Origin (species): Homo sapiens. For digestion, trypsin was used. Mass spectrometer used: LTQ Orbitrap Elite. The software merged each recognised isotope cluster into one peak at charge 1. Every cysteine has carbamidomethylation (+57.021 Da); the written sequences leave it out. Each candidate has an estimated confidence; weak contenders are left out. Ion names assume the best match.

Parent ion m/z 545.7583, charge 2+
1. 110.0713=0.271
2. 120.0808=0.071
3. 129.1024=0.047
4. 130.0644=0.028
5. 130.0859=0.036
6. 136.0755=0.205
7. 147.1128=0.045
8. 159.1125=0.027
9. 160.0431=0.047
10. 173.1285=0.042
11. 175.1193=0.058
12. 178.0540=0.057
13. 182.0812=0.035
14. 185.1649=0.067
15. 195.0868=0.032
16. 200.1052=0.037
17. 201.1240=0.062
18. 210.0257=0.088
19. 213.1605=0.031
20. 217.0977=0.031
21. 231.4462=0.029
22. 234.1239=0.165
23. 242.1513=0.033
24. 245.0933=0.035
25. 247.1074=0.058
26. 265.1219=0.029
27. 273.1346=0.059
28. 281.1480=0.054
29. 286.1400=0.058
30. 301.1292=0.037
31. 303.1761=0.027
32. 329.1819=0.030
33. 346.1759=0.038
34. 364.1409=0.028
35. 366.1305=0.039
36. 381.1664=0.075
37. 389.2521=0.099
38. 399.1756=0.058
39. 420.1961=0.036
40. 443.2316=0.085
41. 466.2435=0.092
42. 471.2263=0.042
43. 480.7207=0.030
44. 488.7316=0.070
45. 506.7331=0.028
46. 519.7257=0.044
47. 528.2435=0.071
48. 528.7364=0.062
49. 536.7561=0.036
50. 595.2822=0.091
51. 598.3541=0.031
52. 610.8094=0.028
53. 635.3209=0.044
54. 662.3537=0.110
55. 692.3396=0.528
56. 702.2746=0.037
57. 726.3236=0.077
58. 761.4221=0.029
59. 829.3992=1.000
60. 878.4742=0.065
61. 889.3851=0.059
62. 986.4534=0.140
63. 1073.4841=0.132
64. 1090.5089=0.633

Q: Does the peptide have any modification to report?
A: The answer is no.

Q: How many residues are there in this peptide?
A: 9 amino acid residues.

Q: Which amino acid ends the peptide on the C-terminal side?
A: The residue is arginine (R).

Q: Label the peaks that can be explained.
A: 175.1193 -> y1 +R | 389.2521 -> y3 +LT | 635.3209 -> y5 +MD | 692.3396 -> y6 +G | 829.3992 -> y7 +H | 488.7316 -> y8²⁺ +F | 399.1756 -> b3 +NFH | 702.2746 -> b6 +GMD | 245.0933 -> b2-NH3 | 381.1664 -> b3-H2O | 234.1239 -> a2 | 536.7561 -> prec-H2O²⁺ | 1090.5089 -> prec | 195.0868 -> internal-HG | 110.0713 -> imm H | 120.0808 -> imm F

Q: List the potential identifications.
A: NFHGMDLTR
Assignment confidence: 0.99
Close rivals: nothing close

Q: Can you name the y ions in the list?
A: y1, y3, y5, y6, y7 and y8.

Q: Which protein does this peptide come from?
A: Small ribosomal subunit protein eS1 (RPS3A, P61247), residues 99 to 107.